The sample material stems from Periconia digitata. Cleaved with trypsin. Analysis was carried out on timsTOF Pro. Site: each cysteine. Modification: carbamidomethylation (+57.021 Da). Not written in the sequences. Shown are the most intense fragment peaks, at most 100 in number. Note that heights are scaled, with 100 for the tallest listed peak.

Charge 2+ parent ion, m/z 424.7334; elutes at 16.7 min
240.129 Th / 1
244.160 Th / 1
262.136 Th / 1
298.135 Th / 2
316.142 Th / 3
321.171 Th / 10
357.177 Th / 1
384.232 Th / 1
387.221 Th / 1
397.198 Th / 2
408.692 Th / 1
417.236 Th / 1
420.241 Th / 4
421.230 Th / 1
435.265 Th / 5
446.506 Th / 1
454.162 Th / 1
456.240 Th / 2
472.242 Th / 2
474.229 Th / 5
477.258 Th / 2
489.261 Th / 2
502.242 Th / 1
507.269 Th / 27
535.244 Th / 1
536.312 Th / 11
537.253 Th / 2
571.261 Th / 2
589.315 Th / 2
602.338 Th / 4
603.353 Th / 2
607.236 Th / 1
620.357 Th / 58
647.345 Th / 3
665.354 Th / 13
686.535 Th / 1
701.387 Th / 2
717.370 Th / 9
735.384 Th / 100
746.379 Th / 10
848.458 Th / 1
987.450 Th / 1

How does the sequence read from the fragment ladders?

Given a precursor m/z of 424.7334 and a charge of 2+, the neutral mass equals 847.452 Da.

For the y series, read from the C-terminus and start from water plus a proton (19.018):
y? 321.171: +302.153 = unidentified residues
y? 420.241: +99.070 = V
y? 507.269: +87.028 = S
y? 620.357: +113.088 = L/I
y? 735.384: +115.027 = D
From the final y ion to the full peptide (MH+): 113.08 = L/I

Together the steps give LDLSV[302.153 Da], with each open stretch written as its mass. L is written for L/I.

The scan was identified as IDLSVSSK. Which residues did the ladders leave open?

SSK accounts for the 302.153 gap (calc. 302.159).
Whole peptide: calculated 847.465 Da, measured 847.452.

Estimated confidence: very strong
Annotation:
321.17: y3
420.24: y4
507.27: y5
620.36: y6
735.38: y7
489.26: y5-H2O
602.34: y6-H2O
717.37: y7-H2O
848.46: precursor
387.22: LSVS internal